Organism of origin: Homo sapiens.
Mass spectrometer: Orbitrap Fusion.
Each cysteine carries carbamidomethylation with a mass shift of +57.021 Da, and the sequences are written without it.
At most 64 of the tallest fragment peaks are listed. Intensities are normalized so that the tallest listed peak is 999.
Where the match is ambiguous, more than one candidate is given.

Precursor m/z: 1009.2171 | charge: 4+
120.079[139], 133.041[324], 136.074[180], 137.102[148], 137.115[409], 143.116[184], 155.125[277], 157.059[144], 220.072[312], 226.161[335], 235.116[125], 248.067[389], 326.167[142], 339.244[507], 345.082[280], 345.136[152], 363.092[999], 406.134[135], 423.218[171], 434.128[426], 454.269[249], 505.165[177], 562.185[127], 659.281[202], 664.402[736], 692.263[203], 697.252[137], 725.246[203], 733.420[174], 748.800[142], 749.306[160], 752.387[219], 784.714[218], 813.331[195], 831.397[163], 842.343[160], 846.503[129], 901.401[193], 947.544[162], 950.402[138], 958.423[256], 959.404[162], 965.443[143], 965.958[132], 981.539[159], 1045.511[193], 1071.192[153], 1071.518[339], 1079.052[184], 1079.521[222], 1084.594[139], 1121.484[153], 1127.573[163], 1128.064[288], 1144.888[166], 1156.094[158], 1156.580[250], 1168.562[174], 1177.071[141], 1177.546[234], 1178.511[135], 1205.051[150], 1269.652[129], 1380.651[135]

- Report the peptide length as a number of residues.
  A total of 37 residues.

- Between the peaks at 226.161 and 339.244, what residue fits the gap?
  The separation is 113.083, consistent with leucine or isoleucine (L/I) at residue mass 113.084.

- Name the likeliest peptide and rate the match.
  CSDAAGYPHATHDLEGPPLDAYSIQGQHTIS(+79.97)PLDLAK(+8.01)
Confidence: almost certain, 99%

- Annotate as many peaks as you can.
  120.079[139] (?), 133.041[324] (a1), 136.074[180] (immonium Y), 137.102[148] (?), 137.115[409] (y1-H2O), 143.116[184] (?), 155.125[277] (y1), 157.059[144] (?), 220.072[312] (a2), 226.161[335] (y2), 235.116[125] (int(PH)), 248.067[389] (b2), 326.167[142] (int(PLD)), 339.244[507] (y3), 345.082[280] (b3-H2O), 345.136[152] (int(SDAA)), 363.092[999] (b3), 406.134[135] (a4), 423.218[171] (int(PPLD)), 434.128[426] (b4), 454.269[249] (y4), 505.165[177] (b5), 562.185[127] (b6), 659.281[202] (int(PHATHD)), 664.402[736] (y6), 692.263[203] (b13++), 697.252[137] (a7), 725.246[203] (b7), 733.420[174] (y7-H3PO4), 748.800[142] (b14++), 749.306[160] (b14++ M+1), 752.387[219] (?), 784.714[218] (y21+++), 813.331[195] (b15++), 831.397[163] (y7), 842.343[160] (?), 846.503[129] (y8-H3PO4), 901.401[193] (?), 947.544[162] (y9-H3PO4), 950.402[138] (?), 958.423[256] (?), 959.404[162] (?), 965.443[143] (?), 965.958[132] (?), 981.539[159] (?), 1045.511[193] (?), 1071.192[153] (?), 1071.518[339] (y29+++), 1079.052[184] (y20-H3PO4++), 1079.521[222] (y19++), 1084.594[139] (?), 1121.484[153] (?), 1127.573[163] (y21-H3PO4++), 1128.064[288] (y21-H3PO4++ M+1), 1144.888[166] (?), 1156.094[158] (y22-H3PO4++), 1156.580[250] (y22-H3PO4++ M+1), 1168.562[174] (?), 1177.071[141] (?), 1177.546[234] (?), 1178.511[135] (?), 1205.051[150] (?), 1269.652[129] (?), 1380.651[135] (?)

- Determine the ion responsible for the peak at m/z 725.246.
  The peak at m/z 725.246 is assigned to b7, which represents the first 7 residues (CSDAAGY), charge 1+.

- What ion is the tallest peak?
  What appears at m/z 363.092 is b3, namely the first 3 residues (CSD), charge 1+.

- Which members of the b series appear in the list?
  b2, b3, b4, b5, b6, b7, b13, b14 and b15.